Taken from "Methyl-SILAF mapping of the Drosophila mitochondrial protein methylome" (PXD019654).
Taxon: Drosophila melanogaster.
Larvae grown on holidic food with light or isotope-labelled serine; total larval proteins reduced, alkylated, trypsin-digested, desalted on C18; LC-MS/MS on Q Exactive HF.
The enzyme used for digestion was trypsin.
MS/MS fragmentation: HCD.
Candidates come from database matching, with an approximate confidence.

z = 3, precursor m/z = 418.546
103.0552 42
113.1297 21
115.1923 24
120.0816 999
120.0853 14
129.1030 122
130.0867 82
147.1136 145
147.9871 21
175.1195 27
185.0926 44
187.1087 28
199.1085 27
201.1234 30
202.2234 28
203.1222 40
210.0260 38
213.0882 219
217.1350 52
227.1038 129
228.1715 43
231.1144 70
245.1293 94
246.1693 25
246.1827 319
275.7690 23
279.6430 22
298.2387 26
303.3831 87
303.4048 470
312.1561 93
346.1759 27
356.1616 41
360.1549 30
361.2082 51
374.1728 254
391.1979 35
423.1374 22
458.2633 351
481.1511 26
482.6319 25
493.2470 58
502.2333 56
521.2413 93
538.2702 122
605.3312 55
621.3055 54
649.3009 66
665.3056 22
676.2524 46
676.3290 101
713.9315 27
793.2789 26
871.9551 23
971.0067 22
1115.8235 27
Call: FPEFQFPDVK
Confidence: very strong, 99%
Explained intensity: 69%
Backbone bonds with an ion: 8 of 9
Protein match: ATP synthase-coupling factor 6, mitochondrial (ATPsynCF6, Q24407)
Position in protein: 88-97
Protein's organism: Drosophila melanogaster
Measured neutral mass: 1252.616 Da
Interpreted peaks: 120.0816 imm(F), 129.1030 y1-H2O, 130.0867 y1-NH3, 147.1136 y1, 185.0926 int. PD-CO, 199.1085 int. PE-CO, 213.0882 int. PD, 217.1350 a2, 227.1038 int. PE, 228.1715 y2-H2O, 245.1293 b2, 246.1827 y2, 312.1561 int. PDV, 346.1759 a3, 356.1616 b3-H2O, 360.1549 int. FPD, 361.2082 y3, 374.1728 b3, 458.2633 y4, 493.2470 a4, 502.2333 int. PEFQ, 521.2413 b4, 605.3312 y5, 621.3055 a5, 649.3009 b5